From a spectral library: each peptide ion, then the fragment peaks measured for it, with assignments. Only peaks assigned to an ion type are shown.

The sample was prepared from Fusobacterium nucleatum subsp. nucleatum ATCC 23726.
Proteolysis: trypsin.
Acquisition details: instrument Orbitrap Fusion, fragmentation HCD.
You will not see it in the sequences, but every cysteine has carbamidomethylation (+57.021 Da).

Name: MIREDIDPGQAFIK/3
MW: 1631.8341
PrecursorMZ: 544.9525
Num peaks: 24
147.113 26 y_1
201.124 9 b_3++
217.137 22 a_2
245.131 5 b_2
257.125 10 internal-GQA
260.197 12 y_2
283.141 27 internal-PGQ
323.155 7 b_5++
354.178 20 internal-PGQA
380.722 27 y_7++
401.179 11 internal-RED
401.234 5 b_3
404.193 6 internal-GQAF
407.266 12 y_3
478.304 12 y_4
501.247 22 internal-PGQAF
514.264 20 internal-IRED
606.363 5 y_5
614.331 8 internal-PGQAFI
645.304 100 b_5
663.384 33 y_6
758.389 14 b_6
760.437 47 y_7
873.415 59 b_7
Posterior probability: 0.99